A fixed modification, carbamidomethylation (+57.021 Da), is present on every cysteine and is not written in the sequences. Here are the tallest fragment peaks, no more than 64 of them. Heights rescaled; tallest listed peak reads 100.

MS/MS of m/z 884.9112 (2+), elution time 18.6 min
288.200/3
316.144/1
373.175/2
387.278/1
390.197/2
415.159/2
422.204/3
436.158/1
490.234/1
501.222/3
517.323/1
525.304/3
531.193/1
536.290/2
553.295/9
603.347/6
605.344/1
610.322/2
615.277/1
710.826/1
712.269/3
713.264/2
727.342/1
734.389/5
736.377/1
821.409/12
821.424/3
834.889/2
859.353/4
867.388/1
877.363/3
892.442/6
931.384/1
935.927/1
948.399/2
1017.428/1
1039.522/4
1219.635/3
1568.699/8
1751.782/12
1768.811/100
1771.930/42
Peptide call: TVDGQNDFASMSEVIR [99%]
Formula: C73H117N21O28S | Error: -1.1 ppm | Share of listed intensity explained: 61% | Bonds covered: 12 of 15 | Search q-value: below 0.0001
Peak labels: 288.200 = y2, 387.278 = y3, 603.347 = y5, 734.389 = y6, 821.424 = y7, 892.442 = y8, 1039.522 = y9, 727.342 = y13^2, 1568.699 = y14, 316.144 = b3, 373.175 = b4, 501.222 = b5, 615.277 = b6, 877.363 = b8, 948.399 = b9, 713.264 = b7-NH3, 859.353 = b8-H2O, 931.384 = b9-NH3, 1017.428 = b10-H2O, 1768.811 = p, 415.159 = internal DGQN

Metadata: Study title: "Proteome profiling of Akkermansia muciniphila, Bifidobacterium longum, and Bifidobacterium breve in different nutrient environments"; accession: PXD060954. Species: Akkermansia muciniphila ATCC BAA-835. Experimental condition: strain: ATCC BAA-835; treatment: monoculture; medium: BHI base medium; material: cell pellet; time: 24 h. Enzyme: trypsin. Data acquired on timsTOF Pro.